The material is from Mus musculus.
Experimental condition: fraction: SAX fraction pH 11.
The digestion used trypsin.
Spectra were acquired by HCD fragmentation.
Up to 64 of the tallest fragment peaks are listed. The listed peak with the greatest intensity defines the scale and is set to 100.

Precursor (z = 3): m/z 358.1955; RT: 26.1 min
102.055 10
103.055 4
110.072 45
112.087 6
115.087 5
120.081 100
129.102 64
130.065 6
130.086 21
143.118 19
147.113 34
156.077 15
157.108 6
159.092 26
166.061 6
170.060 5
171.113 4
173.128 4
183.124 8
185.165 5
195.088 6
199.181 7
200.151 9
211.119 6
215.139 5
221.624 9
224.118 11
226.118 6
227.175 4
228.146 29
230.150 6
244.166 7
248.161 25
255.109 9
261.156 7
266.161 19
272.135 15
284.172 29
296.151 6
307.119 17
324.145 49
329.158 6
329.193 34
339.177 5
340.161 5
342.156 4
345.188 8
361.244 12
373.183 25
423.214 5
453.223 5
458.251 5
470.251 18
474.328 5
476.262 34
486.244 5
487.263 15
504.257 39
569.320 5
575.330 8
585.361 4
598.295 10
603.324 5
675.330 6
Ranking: {"RAEFVWHK": "99%"}
Share of listed intensity explained: 66%; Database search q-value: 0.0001; Order taken from the database: R1-A2, E3-F4
Assigned peaks:
* 102.055 = Imm-E
* 110.072 = Imm-H
* 112.087 = Imm-R-NH3
* 120.081 = Imm-F
* 129.102 = y1-H2O
* 130.086 = y1-NH3
* 147.113 = y1
* 159.092 = Imm-W
* 200.151 = a2
* 211.119 = b2-NH3
* 228.146 = b2
* 266.161 = y2-H2O
* 284.172 = y2
* 296.151 = internal WH-CO
* 324.145 = internal WH
* 329.193 = a3
* 339.177 = b3-H2O
* 340.161 = b3-NH3
* 423.214 = internal VWH
* 453.223 = y3-NH3
* 470.251 = y3
* 476.262 = a4
* 486.244 = b4-H2O
* 504.257 = b4
* 569.320 = y4
* 575.330 = a5
* 603.324 = b5